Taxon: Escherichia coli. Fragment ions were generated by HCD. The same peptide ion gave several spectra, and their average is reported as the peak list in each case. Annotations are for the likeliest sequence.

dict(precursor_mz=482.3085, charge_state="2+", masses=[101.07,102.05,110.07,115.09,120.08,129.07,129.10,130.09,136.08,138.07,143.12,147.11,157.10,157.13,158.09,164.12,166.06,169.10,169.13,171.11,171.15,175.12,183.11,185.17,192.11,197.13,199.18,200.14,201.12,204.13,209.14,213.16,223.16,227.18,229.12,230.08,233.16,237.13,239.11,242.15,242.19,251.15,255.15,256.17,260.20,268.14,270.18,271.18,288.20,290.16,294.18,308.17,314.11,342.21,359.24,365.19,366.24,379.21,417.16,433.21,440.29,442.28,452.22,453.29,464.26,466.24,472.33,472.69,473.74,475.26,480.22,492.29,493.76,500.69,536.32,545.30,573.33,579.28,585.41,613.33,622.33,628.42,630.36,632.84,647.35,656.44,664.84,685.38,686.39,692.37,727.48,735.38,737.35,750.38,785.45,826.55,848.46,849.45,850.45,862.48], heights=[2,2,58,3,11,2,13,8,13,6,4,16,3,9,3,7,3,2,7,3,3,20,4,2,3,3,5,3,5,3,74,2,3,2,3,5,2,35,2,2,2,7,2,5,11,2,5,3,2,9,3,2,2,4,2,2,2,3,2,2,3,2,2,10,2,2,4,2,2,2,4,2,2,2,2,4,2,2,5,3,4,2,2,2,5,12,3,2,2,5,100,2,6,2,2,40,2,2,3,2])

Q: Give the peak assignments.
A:
ion	m/z
y1 +R	175.12
y2 +L	288.20
y3 +A	359.24
y4 +L	472.33
y5 +L	585.41
y6 +A	656.44
y7 +A	727.48
y8 +V	826.55
b2 +HV	237.13
b3 +A	308.17
b4 +A	379.21
b5 +L	492.29
y1-NH3	158.09
y2-NH3	271.18
y3-NH3	342.21
b3-H2O	290.16
a2	209.14
internal-VA-CO	143.12
internal-VA	171.11
internal-LL-CO	199.18
internal-LL	227.18
internal-VAA	242.15
internal-AAL	256.17
imm H	110.07

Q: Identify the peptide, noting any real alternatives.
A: HVAALLALR (very strong, 99%)

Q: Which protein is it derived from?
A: Fumarate hydratase class II (fumC, P05042), residues 149 to 157.

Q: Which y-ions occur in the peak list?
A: y1, y2, y3, y4, y5, y6, y7 and y8.

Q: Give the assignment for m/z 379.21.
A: m/z 379.21 is labelled b4, which refers to the first 4 residues (HVAA), charge 1+.

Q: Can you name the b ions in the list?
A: b2, b3, b4 and b5.